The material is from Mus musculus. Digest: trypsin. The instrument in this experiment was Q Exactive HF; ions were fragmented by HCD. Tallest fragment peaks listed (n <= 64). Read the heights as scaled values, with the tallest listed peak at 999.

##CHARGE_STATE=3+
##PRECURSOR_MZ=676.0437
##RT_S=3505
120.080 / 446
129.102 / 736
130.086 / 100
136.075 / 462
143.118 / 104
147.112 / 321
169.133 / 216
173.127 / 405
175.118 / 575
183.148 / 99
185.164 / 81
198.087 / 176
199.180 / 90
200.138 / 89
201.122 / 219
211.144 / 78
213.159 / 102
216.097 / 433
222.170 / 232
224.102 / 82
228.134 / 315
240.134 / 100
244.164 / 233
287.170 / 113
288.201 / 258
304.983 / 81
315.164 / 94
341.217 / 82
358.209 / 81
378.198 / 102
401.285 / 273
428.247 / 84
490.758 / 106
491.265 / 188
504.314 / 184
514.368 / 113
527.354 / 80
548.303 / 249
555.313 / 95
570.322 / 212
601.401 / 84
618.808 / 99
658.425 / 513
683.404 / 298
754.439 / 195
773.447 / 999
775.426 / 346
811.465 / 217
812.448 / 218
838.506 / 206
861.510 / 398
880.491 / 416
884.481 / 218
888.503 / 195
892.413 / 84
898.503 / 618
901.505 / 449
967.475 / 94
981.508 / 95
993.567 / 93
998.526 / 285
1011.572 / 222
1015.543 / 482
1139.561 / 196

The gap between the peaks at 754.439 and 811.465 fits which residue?
Observed difference: 57.026. Matching residue: glycine (G). Residue mass: 57.021.

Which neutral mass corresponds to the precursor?
2025.109 Da. Working: subtract the proton mass 1.00728 from the m/z, then multiply by 3.

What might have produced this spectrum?
KPGSTVIAGSINQN[Deamidated]GSLLIR (firm, 99%)

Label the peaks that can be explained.
- y1, 175.118
- y2, 288.201
- y3, 401.285
- y4, 514.368
- y5, 601.401
- y6, 658.425
- y7, 773.447
- y8, 901.505
- y9, 1015.543
- b6, 570.322
- b7, 683.404
- b8, 754.439
- b9, 811.465
- b11, 1011.572
- y8-NH3, 884.481
- y9-NH3, 998.526
- b10-H2O, 880.491
- b11-H2O, 993.567
- internal TV-CO, 173.127
- internal VI-CO, 185.164
- internal AGS-H2O, 198.087
- internal IN-CO, 200.138
- internal TV, 201.122
- internal VI, 213.159
- internal AGS, 216.097
- internal IN, 228.134
- internal SIN, 315.164
- internal VIAG, 341.217
- internal PGSTVI, 555.313